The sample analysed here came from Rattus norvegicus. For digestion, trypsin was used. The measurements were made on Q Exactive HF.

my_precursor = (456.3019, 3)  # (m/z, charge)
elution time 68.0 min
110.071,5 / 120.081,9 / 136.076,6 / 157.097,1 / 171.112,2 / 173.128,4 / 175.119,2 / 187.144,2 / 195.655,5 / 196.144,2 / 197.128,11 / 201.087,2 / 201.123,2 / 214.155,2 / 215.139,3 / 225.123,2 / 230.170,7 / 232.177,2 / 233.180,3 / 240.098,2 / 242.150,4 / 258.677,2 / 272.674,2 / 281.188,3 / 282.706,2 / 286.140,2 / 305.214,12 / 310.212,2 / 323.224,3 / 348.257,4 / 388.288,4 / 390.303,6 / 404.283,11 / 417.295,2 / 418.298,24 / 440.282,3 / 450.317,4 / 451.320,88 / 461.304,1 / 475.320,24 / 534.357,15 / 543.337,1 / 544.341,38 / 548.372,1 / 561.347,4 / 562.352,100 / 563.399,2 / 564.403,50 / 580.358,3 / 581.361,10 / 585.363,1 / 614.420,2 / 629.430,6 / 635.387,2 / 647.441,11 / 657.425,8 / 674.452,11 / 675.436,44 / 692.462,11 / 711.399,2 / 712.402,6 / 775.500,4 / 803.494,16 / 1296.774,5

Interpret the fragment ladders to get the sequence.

The precursor at m/z 456.3019, charge 3+, has a neutral mass of 1365.884 Da.

y ladder, starting at 19.018 for water plus a proton, read from the C-terminus:
y1 451.320: +432.302 = K(+304.21)
y2 564.403: +113.083 = L/I
y3 692.462: +128.059 = Q
Delta mass, final y ion to intact peptide (MH+): 674.43 = a gap, left open

b ions: N-terminus first, starting mass one proton (1.007):
b1 418.298: +417.291 = L/I with the terminal +304.21
b2 475.320: +57.022 = G
b3 562.352: +87.032 = S
b4 675.436: +113.084 = L/I
b5 803.494: +128.058 = Q
From the last b ion to the whole peptide (MH+, less water): 545.39 = tentatively K(+304.21) + L/I, order unknown

Match = [+304.2071]-IGSLQLK[+304.2071], mass (calc.) = 1365.884 Da. Caveat: nothing in these steps tells L from I.

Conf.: 99%
Identified fragments: internal-SL-CO (173.13); internal-SL (201.12); internal-LQ-CO (214.16); internal-LQ (242.15); y2^2 (282.71); tag ion (305.21); a1 (390.30); b1 (418.30); y1 (451.32); b2 (475.32); a3 (534.36); b3-H2O (544.34); b3 (562.35); y2 (564.40); a4 (647.44); b4-H2O (657.43); y3-H2O (674.45); b4 (675.44); y3 (692.46); a5 (775.50); b5 (803.49)